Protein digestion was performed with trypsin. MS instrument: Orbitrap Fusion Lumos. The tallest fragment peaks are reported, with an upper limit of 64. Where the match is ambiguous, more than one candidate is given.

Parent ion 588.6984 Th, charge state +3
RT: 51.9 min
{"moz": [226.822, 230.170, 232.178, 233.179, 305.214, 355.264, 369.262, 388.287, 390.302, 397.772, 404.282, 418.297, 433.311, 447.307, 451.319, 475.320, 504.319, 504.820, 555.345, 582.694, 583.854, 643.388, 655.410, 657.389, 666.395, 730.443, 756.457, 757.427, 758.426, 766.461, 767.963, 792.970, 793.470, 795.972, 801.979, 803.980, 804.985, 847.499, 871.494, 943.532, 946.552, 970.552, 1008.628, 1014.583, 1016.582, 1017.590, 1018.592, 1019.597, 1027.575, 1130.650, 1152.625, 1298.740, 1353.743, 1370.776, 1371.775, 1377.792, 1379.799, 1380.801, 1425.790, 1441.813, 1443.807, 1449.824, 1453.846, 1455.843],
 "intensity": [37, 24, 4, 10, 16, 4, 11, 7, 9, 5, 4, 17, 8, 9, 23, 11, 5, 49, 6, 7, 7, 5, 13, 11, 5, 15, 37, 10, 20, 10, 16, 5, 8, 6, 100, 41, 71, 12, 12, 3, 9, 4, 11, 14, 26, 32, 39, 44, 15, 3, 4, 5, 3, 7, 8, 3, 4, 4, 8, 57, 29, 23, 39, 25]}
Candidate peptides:
- [+304.2071]-K[+304.2071]GVDTGFK[+304.2071]: 0.99
Modified residues: a TMTpro tag on the N-terminus, a TMTpro tag on K1 and a TMTpro tag on K8
Monoisotopic mass: 1763.0763 Da
Precursor mass error: -1.7 ppm
Intensity explained: 21%
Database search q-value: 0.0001
Measured neutral mass: 1763.073 Da
Order not shown by the fragments: none
Annotation:
- 305.214: intact tag
- 369.262: b1++
- 397.772: b2++
- 433.311: y1-H2O
- 447.307: b3++
- 451.319: y1
- 504.820: b4++
- 555.345: b5++
- 582.694: parent-H2O+++
- 583.854: b6++
- 655.410: y3
- 657.389: b7++
- 756.457: y4
- 970.552: y6
- 1008.628: b4
- 1027.575: y7